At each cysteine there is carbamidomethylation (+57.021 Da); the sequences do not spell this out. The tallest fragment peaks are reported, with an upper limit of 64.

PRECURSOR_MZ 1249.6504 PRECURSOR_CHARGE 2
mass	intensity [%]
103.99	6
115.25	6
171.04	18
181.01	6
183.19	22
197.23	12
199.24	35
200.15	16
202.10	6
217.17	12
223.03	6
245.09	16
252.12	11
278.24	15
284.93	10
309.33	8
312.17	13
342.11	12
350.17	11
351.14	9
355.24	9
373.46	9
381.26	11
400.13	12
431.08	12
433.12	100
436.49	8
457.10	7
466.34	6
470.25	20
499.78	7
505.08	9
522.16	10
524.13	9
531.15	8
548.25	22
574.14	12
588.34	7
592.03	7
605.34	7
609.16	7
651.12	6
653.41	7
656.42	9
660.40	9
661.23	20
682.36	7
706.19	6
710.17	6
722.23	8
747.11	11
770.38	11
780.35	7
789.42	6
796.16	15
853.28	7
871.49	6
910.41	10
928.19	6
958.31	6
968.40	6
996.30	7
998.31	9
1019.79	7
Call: MLPTPIGTNSGTSLLGPSLLDGNSR, probability 90%
PTMs: none
Intensity explained: 30%
Interpreted peaks:
ion	m/z
y4	433.12
y5	548.25
y6	661.23
y9	958.31
b2	245.09
b3	342.11
b6	653.41
y5-NH3	531.15
b5-H2O	522.16
a2	217.17
a7	682.36

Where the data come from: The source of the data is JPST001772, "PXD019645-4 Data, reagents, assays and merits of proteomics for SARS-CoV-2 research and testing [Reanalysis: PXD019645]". Enzyme: trypsin. Acquisition instrument: Orbitrap Fusion Lumos. MS2 resolution: low (0.5 m/z tolerance).